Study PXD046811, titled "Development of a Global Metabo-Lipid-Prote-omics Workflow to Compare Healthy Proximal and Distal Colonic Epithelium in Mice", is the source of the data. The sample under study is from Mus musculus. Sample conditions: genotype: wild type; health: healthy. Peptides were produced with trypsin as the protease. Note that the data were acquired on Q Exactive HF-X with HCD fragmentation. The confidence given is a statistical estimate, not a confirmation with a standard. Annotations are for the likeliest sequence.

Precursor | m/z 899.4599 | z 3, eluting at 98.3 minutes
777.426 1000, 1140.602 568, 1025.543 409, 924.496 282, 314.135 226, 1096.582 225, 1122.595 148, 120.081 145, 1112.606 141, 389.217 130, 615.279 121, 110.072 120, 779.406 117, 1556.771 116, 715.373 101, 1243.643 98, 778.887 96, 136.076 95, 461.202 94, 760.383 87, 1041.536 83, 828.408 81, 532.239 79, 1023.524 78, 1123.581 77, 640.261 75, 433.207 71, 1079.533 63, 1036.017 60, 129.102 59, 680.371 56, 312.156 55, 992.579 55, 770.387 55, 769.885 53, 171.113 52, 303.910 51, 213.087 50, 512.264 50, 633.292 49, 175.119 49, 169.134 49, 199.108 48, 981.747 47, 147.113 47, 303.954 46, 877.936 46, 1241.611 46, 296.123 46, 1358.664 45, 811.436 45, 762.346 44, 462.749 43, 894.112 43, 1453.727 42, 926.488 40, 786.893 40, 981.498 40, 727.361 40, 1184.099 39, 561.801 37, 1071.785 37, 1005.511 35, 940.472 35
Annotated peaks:
175.119 → y1 +R
680.371 → y6
777.426 → y7 +P
389.217 → y7++
924.496 → y8 +F
462.749 → y8++
1025.543 → y9 +T
1096.582 → y10 +A
1243.643 → y11 +F
1358.664 → y12 +D
1556.771 → y14 +PT
778.887 → y14++
1184.099 → y22++
715.373 → b6
940.472 → b9 +PGA
1041.536 → b10 +T
1140.602 → b11 +V
1453.727 → b14 +PTD
727.361 → b14++
769.885 → y14-H2O++
770.387 → y14-NH3++
213.087 → b2-H2O
312.156 → b3-H2O
1023.524 → b10-H2O
512.264 → b10-H2O++
1122.595 → b11-H2O
1123.581 → b11-NH3
561.801 → b11-H2O++
877.936 → b17-H2O++
1112.606 → a11
171.113 → internal-PT-CO
199.108 → internal-PT
296.123 → internal-PTD-H2O
314.135 → internal-PTD
433.207 → internal-TFPS
461.202 → internal-PTDF
532.239 → internal-PTDFA
633.292 → internal-PTDFAT
120.081 → immonium F
Possible sequences:
#1 ETVTQRPGATVPTDFATFPSSAFLR [99%]
Modified residues: none
Formula: C121H186N32O38
Calculated monoisotopic mass: 2695.3606 Da
Cleavages seen: 13 of 24
Species: Mus musculus
Precursor neutral mass: 2695.358 Da
Order taken from the database: E1-V3, T4-R6, P7-A9, P12-T13, S20-L24